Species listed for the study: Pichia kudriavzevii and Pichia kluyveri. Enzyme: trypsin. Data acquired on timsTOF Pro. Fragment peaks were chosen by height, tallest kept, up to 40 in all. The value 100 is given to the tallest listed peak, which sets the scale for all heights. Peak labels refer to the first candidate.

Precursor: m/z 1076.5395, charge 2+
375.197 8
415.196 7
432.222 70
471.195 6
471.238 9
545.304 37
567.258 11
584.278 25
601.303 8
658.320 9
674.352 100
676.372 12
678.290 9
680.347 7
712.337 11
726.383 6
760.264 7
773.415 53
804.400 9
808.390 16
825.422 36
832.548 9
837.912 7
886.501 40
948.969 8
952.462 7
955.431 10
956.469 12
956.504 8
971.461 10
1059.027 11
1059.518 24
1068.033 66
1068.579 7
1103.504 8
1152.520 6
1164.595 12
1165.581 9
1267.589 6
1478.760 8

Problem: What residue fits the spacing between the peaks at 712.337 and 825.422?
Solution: Difference 113.085, in line with leucine or isoleucine (L/I) (residue mass 113.084).

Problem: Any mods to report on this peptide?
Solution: No reportable modification.

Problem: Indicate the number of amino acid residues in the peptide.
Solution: Peptide length = 18 residues.

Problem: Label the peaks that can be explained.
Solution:
y3	375.197
y4	432.222
y5	545.304
y6	674.352
y7	773.415
y8	886.501
y10	1164.595
b5	584.278
b6	712.337
b7	825.422
b9	1103.504
y4-NH3	415.196
b5-NH3	567.258
b7-NH3	808.390
b8-NH3	971.461
parent-NH3^2	1068.033
internal QNNN	471.195

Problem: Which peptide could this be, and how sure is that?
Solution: LQNNNQLYDYLVEIGNNK [99%]

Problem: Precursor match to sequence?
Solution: Using the theoretical m/z of 1076.5371, one obtains an error of +2.2 ppm.

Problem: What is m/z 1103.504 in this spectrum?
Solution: It is b9 at m/z 1103.504: the first 9 residues (LQNNNQLYD), charge 1+.

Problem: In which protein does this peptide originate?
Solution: Peptidase A1 domain-containing protein (C5L36_0B10650, A0A2U9R417, Pichia kudriavzevii), residues 56 to 73 (not unique: other genes encoding it, 3).

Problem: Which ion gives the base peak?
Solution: For m/z 674.352, the assignment is y6: the last 6 residues (EIGNNK), charge 1+.